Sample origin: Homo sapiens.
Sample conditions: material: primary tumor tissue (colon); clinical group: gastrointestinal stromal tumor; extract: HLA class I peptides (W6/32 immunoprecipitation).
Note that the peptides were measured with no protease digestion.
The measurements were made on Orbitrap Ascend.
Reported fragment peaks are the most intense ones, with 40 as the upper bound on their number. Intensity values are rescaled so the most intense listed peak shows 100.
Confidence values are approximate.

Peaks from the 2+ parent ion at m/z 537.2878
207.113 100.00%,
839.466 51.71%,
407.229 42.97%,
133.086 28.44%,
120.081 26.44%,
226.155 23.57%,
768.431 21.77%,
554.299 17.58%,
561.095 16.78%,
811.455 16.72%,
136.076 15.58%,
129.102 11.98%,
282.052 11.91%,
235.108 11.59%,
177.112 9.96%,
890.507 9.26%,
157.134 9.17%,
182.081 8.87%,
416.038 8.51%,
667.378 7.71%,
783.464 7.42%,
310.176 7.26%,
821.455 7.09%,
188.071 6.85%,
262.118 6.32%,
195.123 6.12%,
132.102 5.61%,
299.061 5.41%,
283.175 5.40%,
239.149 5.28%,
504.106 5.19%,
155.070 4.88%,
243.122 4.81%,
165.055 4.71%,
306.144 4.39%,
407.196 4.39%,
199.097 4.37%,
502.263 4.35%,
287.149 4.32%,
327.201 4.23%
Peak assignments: a2 (207.11); y7 (839.47); y3 (407.23); immonium F (120.08); internal PK (226.16); y6 (768.43); y4 (554.30); immonium Y (136.08); b2 (235.11); y1 (182.08); y5 (667.38); y2 (310.18); y7-H2O (821.46); b3 (306.14); b4 (407.20); b5-H2O (502.26)
ID: SFATLFPKY (confidence 0.99)
Mods: none
Bond coverage: 7 of 8
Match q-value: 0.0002
Organism: Homo sapiens
Neutral mass: 1072.561 Da
Residues the ladder does not order: S1-F2